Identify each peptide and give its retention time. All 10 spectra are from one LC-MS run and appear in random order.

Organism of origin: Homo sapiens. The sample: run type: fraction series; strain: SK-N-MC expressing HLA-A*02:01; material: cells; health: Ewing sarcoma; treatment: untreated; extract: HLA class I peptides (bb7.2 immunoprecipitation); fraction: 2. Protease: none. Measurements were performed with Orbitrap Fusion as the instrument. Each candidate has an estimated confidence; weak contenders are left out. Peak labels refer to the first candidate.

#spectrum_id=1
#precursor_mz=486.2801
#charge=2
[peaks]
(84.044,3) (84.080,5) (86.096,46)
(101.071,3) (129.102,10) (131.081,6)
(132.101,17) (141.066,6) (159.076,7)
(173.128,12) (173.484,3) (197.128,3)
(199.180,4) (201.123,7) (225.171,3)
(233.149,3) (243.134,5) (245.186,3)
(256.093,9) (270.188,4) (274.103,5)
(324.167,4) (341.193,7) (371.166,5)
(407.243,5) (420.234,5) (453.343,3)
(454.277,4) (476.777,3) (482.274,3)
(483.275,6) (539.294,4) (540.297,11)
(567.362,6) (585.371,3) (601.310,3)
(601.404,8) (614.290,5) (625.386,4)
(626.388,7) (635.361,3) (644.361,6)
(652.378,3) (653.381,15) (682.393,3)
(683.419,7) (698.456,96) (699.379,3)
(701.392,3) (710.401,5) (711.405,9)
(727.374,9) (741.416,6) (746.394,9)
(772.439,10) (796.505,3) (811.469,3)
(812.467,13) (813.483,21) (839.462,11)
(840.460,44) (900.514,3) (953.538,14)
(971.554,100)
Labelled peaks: 132.10 (y1 +L); 245.19 (y2 +L); 601.40 (y5 +SRL); 698.46 (y6 +P); 813.48 (y7 +D); 407.24 (y7^2); 900.51 (y8 +S); 159.08 (b2 +AS); 274.10 (b3 +D); 614.29 (b6 +PSR); 727.37 (b7 +L); 840.46 (b8 +L); 141.07 (b2-H2O); 256.09 (b3-H2O); 131.08 (a2); 699.38 (a7); 812.47 (a8); 971.55 (p); 341.19 (internal PSR); 454.28 (internal PSRL); 567.36 (internal PSRLL); 86.10 (imm(L/I))
Suggested sequence: ASDPSRLLL (prob. 99%)
Retention time: 63.3 min

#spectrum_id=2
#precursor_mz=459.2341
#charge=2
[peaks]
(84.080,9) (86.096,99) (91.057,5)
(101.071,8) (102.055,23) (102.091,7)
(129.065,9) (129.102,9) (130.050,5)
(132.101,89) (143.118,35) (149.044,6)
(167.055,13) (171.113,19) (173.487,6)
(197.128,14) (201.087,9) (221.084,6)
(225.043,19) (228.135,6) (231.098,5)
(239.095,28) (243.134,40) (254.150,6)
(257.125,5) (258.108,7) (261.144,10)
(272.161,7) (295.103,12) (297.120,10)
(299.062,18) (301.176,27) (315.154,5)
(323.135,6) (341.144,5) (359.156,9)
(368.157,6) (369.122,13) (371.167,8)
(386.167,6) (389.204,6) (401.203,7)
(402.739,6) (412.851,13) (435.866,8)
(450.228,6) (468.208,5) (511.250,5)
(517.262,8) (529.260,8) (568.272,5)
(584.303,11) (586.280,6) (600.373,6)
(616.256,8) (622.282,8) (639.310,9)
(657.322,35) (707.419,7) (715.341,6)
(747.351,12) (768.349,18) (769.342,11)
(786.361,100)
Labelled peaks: 132.10 (y1 +L); 261.14 (y2 +E); 389.20 (y4 +GA); 517.26 (y5 +Q); 747.35 (y7 +TE); 171.11 (b2 +AV); 272.16 (b3 +T); 401.20 (b4 +E); 529.26 (b5 +Q); 586.28 (b6 +G); 657.32 (b7 +A); 786.36 (b8 +E); 243.13 (y2-H2O); 254.15 (b3-H2O); 511.25 (b5-H2O); 568.27 (b6-H2O); 639.31 (b7-H2O); 768.35 (b8-H2O); 769.34 (b8-NH3); 143.12 (a2); 450.23 (p-H2O^2); 129.07 (internal GA); 201.09 (internal AE); 231.10 (internal TE); 257.13 (internal QGA); 258.11 (internal EQ); 341.14 (internal TEQ-H2O); 359.16 (internal TEQ); 386.17 (internal EQGA); 86.10 (imm(L/I)); 101.07 (imm(Q)); 102.06 (imm(E))
Suggested sequence: AVTEQGAEL (prob. 99%)
Retention time: 43.9 min

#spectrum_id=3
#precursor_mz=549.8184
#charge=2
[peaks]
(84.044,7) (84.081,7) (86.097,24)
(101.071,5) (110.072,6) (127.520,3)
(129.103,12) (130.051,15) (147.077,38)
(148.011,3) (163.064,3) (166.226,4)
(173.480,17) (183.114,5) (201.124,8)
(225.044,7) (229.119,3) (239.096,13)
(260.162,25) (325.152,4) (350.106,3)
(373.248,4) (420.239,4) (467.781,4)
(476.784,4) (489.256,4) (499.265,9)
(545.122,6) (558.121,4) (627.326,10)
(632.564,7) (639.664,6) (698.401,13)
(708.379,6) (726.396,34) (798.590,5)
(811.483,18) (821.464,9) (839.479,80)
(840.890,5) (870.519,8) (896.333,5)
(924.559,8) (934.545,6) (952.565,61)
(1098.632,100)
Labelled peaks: 147.08 (y1 +Q); 260.16 (y2 +L); 373.25 (y3 +I); 870.52 (y7); 229.12 (b2 +EV); 499.27 (b4 +NR); 627.33 (b5 +Q); 726.40 (b6 +V); 839.48 (b7 +I); 420.24 (b7^2); 952.57 (b8 +L); 476.78 (b8^2); 130.05 (y1-NH3); 325.15 (b3-H2O); 708.38 (b6-H2O); 821.46 (b7-H2O); 934.55 (b8-H2O); 467.78 (b8-H2O^2); 201.12 (a2); 698.40 (a6); 811.48 (a7); 1098.63 (p); 84.04 (imm(E-H2O)); 86.10 (imm(L/I)); 101.07 (imm(Q))
Suggested sequence: EVNRQVILQ (prob. 99%)
Retention time: 40.5 min

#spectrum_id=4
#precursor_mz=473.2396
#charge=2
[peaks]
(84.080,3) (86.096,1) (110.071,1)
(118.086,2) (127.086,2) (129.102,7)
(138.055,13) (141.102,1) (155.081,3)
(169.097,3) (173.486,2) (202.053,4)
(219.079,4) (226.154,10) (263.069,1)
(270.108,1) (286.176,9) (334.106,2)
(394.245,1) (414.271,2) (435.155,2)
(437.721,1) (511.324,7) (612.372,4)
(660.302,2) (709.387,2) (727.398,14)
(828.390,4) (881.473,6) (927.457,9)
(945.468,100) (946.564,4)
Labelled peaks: 118.09 (y1 +V); 286.18 (y3 +PA); 414.27 (y4 +K); 511.32 (y5 +P); 612.37 (y6 +T); 727.40 (y7 +D); 437.72 (y8^2 +M[Oxidation]); 219.08 (b2 +AM[Oxidation]); 334.11 (b3 +D); 435.16 (b4 +T); 660.30 (b6 +PK); 828.39 (b8 +PA); 709.39 (y7-H2O); 155.08 (b2-CH4SO); 270.11 (b3-CH4SO); 945.47 (p); 394.25 (internal PKPA); 84.08 (imm(K-NH3))
Suggested sequence: AM[Oxidation]DTPKPAV (prob. 99%)
Retention time: 26.8 min

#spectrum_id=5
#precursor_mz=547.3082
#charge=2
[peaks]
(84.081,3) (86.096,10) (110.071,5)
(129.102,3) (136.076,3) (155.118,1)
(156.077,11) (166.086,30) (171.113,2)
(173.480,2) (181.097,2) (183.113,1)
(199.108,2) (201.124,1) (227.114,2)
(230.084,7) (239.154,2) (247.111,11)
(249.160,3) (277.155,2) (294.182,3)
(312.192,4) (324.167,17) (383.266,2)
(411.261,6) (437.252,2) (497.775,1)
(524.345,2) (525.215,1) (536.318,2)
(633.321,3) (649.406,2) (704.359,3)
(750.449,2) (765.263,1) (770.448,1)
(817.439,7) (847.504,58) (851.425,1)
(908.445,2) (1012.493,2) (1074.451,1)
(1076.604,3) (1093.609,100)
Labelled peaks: 156.08 (y1 +H); 227.11 (y2 +A); 324.17 (y3 +P); 437.25 (y4 +I); 536.32 (y5 +V); 649.41 (y6 +L); 750.45 (y7 +T); 847.50 (y8 +P); 497.78 (y9^2 +M[Oxidation]); 247.11 (b2 +VM[Oxidation]); 770.45 (b7); 183.11 (b2-CH4SO); 1093.61 (p); 294.18 (internal PTL-H2O); 312.19 (internal PTL); 411.26 (internal PTLV); 524.35 (internal PTLVI); 86.10 (imm(L/I)); 110.07 (imm(H))
Suggested sequence: VM[Oxidation]PTLVIPAH (prob. 99%)
Retention time: 58.4 min

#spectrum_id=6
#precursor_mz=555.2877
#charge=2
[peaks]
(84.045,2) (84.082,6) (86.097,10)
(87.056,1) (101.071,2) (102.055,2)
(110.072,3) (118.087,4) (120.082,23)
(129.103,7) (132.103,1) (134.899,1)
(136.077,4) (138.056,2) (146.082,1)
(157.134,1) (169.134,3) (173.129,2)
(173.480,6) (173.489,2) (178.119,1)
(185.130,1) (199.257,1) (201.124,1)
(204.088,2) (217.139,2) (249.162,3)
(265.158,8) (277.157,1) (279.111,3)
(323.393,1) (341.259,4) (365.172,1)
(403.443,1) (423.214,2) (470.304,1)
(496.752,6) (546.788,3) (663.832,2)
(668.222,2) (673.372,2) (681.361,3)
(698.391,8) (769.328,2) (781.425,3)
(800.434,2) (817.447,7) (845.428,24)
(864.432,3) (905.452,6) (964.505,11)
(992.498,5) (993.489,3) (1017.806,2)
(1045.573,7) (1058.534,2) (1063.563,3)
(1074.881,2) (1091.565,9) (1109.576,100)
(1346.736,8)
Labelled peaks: 118.09 (y1 +V); 265.16 (y2 +F); 769.33 (y7); 341.26 (b3 +KLV); 470.30 (b4 +E); 698.39 (b7 +NGG); 845.43 (b8 +M[Oxidation]); 423.21 (b8^2); 992.50 (b9 +F); 496.75 (b9^2); 681.36 (b7-NH3); 781.43 (b8-CH4SO); 964.51 (a9); 1109.58 (p); 84.05 (imm(E-H2O)); 84.08 (imm(K-NH3)); 86.10 (imm(L/I)); 87.06 (imm(N)); 102.06 (imm(E)); 120.08 (imm(F))
Suggested sequence: KLVENGGM[Oxidation]FV (prob. 99%)
Retention time: 50.1 min

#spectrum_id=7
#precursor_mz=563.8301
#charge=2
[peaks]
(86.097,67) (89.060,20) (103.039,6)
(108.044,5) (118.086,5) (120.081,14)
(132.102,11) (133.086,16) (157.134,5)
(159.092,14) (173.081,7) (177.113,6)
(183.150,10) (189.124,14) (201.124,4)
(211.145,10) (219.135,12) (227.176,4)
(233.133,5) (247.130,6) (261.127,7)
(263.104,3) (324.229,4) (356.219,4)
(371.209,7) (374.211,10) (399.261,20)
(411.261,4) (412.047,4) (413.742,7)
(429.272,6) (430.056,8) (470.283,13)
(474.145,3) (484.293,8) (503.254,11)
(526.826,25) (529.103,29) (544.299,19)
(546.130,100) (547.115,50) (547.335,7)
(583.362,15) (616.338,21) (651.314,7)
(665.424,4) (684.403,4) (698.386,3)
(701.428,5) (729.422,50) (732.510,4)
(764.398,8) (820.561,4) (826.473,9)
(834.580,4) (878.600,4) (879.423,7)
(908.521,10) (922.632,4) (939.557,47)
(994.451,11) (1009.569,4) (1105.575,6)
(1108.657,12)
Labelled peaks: 118.09 (y1 +V); 219.14 (y2 +T); 429.27 (y4 +PL); 544.30 (y5 +D); 371.21 (b3 +ALW); 484.29 (b4 +L); 583.36 (b5 +V); 698.39 (b6 +D); 908.52 (b8 +PL); 1009.57 (b9 +T); 201.12 (y2-H2O); 411.26 (y4-H2O); 157.13 (a2); 86.10 (imm(L/I)); 159.09 (imm(W))
Suggested sequence: ALWLVDPLTV (prob. 99%)
Retention time: 110.8 min

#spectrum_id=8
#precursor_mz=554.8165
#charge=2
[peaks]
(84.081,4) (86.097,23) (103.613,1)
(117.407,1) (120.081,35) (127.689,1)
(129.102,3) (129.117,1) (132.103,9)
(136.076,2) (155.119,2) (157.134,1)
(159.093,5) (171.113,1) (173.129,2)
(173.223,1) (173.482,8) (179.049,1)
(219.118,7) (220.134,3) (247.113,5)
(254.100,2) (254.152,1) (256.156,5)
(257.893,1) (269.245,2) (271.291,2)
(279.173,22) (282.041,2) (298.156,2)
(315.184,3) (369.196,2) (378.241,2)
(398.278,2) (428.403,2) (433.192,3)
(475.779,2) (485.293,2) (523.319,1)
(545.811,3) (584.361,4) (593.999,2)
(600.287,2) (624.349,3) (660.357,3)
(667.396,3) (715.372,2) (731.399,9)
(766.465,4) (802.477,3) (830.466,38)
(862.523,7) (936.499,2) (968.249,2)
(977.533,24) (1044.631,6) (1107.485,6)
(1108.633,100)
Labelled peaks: 132.10 (y1 +L); 279.17 (y2 +F); 378.24 (y3 +V); 862.52 (y7); 247.11 (b2 +M[Oxidation]V); 433.19 (b3 +W); 660.36 (b5 +KV); 731.40 (b6 +A); 830.47 (b7 +V); 977.53 (b8 +F); 369.20 (b3-CH4SO); 667.40 (b6-CH4SO); 766.47 (b7-CH4SO); 219.12 (a2); 545.81 (p-H2O^2); 1108.63 (p); 171.11 (internal VA); 315.18 (internal WK); 398.28 (internal KVAV); 485.29 (internal WKVA); 84.08 (imm(K-NH3)); 86.10 (imm(L/I)); 120.08 (imm(F)); 159.09 (imm(W))
Suggested sequence: M[Oxidation]VWKVAVFL (prob. 99%)
Retention time: 90.9 min

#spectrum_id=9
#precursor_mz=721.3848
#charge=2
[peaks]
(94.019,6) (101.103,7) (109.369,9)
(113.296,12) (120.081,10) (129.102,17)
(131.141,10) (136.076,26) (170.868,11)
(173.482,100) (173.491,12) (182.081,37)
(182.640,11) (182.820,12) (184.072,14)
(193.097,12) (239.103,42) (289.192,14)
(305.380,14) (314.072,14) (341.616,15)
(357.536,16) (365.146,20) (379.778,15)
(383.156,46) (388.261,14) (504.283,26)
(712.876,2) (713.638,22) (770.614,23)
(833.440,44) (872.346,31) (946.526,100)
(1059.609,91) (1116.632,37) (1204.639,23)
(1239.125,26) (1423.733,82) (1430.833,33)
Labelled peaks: 182.08 (y1 +Y); 239.10 (y2 +G); 383.16 (y4 +GS); 504.28 (b4); 833.44 (b7 +ESI); 946.53 (b8 +L); 1059.61 (b9 +I); 1116.63 (b10 +G); 365.15 (y4-H2O); 712.88 (p-NH3^2); 120.08 (imm(F)); 136.08 (imm(Y))
Suggested sequence: KLFDESILIGSGY (prob. 99%)
Retention time: 90.8 min

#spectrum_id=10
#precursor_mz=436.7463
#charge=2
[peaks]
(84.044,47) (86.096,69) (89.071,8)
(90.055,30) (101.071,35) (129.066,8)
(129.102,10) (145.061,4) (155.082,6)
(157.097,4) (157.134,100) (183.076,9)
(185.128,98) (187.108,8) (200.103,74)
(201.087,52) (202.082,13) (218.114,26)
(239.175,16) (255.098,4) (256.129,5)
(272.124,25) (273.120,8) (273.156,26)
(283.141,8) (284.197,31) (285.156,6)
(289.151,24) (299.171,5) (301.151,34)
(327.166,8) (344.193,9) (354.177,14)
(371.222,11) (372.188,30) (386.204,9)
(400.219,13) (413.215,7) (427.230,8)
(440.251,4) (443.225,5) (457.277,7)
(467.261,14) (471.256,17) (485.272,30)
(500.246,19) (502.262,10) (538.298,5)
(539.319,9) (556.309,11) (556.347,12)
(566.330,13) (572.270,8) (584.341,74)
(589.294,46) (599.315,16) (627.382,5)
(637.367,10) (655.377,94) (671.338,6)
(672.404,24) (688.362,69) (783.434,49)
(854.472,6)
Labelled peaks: 90.06 (y1 +A); 218.11 (y2 +Q); 289.15 (y3 +A); 502.26 (y6 +GGV); 589.29 (y7 +S); 688.36 (y8 +V); 185.13 (b2 +AL); 284.20 (b3 +V); 485.27 (b6 +SGG); 584.34 (b7 +V); 655.38 (b8 +A); 783.43 (b9 +Q); 200.10 (y2-H2O); 201.09 (y2-NH3); 272.12 (y3-NH3); 572.27 (y7-NH3); 671.34 (y8-NH3); 467.26 (b6-H2O); 566.33 (b7-H2O); 637.37 (b8-H2O); 157.13 (a2); 457.28 (a6); 556.35 (a7); 627.38 (a8); 129.10 (internal GV-CO); 145.06 (internal SG); 157.10 (internal GV); 187.11 (internal VS); 202.08 (internal SGG); 285.16 (internal GGVA); 299.17 (internal VAQ); 301.15 (internal VSGG); 84.04 (imm(Q-NH3)); 86.10 (imm(L/I)); 101.07 (imm(Q))
Suggested sequence: ALVSGGVAQA (prob. 99%)
Retention time: 46.1 min